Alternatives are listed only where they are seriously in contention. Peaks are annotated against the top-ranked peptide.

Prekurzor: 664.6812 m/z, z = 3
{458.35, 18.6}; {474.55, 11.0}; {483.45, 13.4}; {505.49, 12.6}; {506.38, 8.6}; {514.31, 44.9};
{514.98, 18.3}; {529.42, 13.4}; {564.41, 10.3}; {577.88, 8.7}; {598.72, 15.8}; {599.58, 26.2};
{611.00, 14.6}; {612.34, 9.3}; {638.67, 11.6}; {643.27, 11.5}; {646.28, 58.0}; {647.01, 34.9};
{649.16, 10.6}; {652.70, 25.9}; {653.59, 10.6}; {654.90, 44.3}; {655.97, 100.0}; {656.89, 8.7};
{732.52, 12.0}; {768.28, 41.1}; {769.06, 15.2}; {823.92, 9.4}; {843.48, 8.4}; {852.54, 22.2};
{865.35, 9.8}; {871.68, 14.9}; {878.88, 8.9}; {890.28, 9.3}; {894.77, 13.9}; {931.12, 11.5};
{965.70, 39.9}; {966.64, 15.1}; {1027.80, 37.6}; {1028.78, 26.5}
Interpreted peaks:
ion	m/z
y4	458.35
y5	529.42
y11	1027.80
y11^2	514.31
b7	852.54
b8	965.70
b8^2	483.45
b14^2	732.52
b15^2	768.28
b4-18	564.41
b8 13C	966.64
y11 13C	1028.78
Putative peptide: FRYDAQALPSGGTVASPVR (90%)
PTMs: none
Theoretical neutral mass: 1991.0225 Da
Precursor mass error: -0.4 ppm
Matched intensity: 35%
Bond coverage: 4 of 18
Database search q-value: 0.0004
Neutral mass: 1991.022 Da
Stretches of unproven order: F1-A7, P9-V14, S16-R19

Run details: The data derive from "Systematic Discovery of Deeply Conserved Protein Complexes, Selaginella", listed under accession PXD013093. The specimen is from Selaginella moellendorffii. Recorded for this sample: run type: fraction series; material: green tissue; extract: native protein extract, size exclusion chromatography; fraction: SEC fraction 33. The digestion used trypsin. Run on Orbitrap Fusion Lumos. Fragment masses are of low resolution, good to about 0.5 m/z.